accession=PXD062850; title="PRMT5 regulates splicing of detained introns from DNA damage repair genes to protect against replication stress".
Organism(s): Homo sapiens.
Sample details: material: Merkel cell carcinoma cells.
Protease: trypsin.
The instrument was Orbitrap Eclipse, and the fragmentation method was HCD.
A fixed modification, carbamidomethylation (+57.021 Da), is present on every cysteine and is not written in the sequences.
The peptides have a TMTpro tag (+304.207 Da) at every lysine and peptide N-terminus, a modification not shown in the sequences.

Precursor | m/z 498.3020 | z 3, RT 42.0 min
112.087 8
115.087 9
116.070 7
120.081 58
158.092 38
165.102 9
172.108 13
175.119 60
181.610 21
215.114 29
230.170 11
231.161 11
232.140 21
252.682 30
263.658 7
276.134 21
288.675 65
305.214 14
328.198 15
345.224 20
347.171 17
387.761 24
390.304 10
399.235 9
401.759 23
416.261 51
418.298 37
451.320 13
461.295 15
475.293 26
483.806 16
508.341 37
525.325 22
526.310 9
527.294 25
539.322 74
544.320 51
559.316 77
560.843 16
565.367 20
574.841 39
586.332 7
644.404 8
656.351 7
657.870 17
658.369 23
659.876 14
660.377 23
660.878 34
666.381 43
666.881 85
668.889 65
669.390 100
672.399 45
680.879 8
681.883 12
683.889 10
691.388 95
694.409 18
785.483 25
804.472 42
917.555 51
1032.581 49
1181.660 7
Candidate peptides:
* RDLLFQALGR (confident)
PTMs: only the fixed ones
Chemical formula: C61[13C]7H114N18[15N]2O17
Calculated mass: 1491.8846 Da
Explained intensity: 57%
Backbone bonds with an ion: 9 of 9
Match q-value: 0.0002
From protein: Phenylalanine--tRNA ligase beta subunit (FARSB, Q9NSD9)
Position in protein: 8-17
Organism: Homo sapiens
Observed mass: 1491.884 Da
Assigned peaks: 175.119 is y1 | 232.140 is y2 | 345.224 is y3 | 416.261 is y4 | 544.320 is y5 | 691.388 is y6 | 804.472 is y7 | 917.555 is y8 | 1032.581 is y9 | 231.161 is b1^2+ | 288.675 is b2^2+ | 401.759 is b4^2+ | 475.293 is b5^2+ | 539.322 is b6^2+ | 574.841 is b7^2+ | 158.092 is y1-NH3 | 215.114 is y2-NH3 | 328.198 is y3-NH3 | 399.235 is y4-NH3 | 527.294 is y5-NH3 | 559.316 is b2-NH3 | 672.399 is b3-NH3 | 785.483 is b4-NH3 | 276.134 is int(FQ) | 347.171 is int(FQA) | 112.087 is Imm-R-NH3 | 120.081 is Imm-F | 305.214 is intact tag